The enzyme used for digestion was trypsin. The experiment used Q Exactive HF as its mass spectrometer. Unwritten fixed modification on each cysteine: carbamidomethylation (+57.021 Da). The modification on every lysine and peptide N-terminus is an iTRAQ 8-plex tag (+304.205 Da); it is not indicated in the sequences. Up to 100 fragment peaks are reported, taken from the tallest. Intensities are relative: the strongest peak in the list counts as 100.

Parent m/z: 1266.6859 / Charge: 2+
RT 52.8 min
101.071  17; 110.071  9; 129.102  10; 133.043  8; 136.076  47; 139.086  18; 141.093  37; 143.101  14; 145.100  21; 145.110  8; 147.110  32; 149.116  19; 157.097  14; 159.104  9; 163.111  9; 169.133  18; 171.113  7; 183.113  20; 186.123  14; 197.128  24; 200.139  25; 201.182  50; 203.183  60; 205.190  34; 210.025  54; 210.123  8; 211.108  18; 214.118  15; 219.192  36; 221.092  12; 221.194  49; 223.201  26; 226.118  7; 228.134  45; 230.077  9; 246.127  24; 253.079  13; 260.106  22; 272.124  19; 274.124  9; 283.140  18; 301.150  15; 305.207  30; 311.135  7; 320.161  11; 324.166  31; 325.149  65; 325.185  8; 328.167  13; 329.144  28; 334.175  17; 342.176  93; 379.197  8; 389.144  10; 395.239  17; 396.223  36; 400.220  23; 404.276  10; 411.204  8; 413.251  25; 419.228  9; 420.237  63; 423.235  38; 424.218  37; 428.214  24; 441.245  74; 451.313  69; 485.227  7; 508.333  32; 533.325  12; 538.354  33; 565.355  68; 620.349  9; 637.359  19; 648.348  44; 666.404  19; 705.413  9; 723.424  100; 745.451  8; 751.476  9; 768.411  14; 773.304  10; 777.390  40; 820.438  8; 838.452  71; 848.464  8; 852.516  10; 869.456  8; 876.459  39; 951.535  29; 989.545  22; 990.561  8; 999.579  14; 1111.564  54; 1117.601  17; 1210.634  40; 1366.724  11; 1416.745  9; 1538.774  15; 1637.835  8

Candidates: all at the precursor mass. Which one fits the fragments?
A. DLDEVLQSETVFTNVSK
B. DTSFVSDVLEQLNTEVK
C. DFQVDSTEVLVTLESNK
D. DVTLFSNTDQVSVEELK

A
Matching the b and y ions to the spectrum gives 12 for A, 2 for B, 3 for C and 3 for D.

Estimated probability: 0.99
Fragment ions: y1+ at 451.313, y2+ at 538.354, y4+ at 751.476, y5+ at 852.516, y6+ at 999.579, b1+ at 420.237, b2+ at 533.325, b3+ at 648.348, b4+ at 777.390, b5+ at 876.459, b6+ at 989.545, b7+ at 1117.601, y12-NH3++ at 820.438, a3+ at 620.349, a5+ at 848.464, Q immonium at 101.071